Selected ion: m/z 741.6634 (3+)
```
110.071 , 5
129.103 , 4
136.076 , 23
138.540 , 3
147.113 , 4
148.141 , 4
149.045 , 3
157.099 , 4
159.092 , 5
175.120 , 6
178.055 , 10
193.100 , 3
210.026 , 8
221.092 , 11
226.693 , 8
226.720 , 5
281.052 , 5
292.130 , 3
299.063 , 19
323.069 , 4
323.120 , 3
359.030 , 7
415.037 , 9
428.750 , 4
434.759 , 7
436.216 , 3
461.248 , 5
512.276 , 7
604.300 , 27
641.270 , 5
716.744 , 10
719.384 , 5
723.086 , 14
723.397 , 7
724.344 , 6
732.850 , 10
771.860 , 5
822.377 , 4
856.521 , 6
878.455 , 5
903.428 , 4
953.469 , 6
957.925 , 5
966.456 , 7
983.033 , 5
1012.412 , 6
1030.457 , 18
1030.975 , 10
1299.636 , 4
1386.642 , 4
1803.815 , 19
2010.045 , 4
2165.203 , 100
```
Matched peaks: immonium H at 110.071, y1-H2O at 129.103, immonium Y at 136.076, y1 at 147.113, immonium W at 159.092, a2 at 193.100, b2 at 221.092, b3 at 292.130, y3 at 461.248, y13++ at 771.860, y14++ at 822.377, y16-NH3++ at 957.925, y18++ at 1030.457, y15 at 1803.815
Sequence: YGAQC(cam)TSAHSQEELAEWQK (confidence 0.90)
Mass error: -0.7 ppm
Intensity explained: 24%
Cleavages seen: 8 of 18
Source protein: Probable helicase with zinc finger domain (HELZ, P42694)
Protein's organism: Homo sapiens
Neutral mass: 2221.968 Da
Stretches of unproven order: S7-E16, W17-Q18

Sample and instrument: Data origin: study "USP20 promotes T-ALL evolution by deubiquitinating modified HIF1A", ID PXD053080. Taxonomy: Homo sapiens. Sample conditions: material: cell lysate immunoprecipitate; genotype: USP20-Flag overexpression; treatment: anti-Flag (USP20-Flag) pull-down. Proteolytic enzyme: trypsin. MS used: Orbitrap Exploris 480. Charge deconvolution was applied to those fragments whose charge was readable.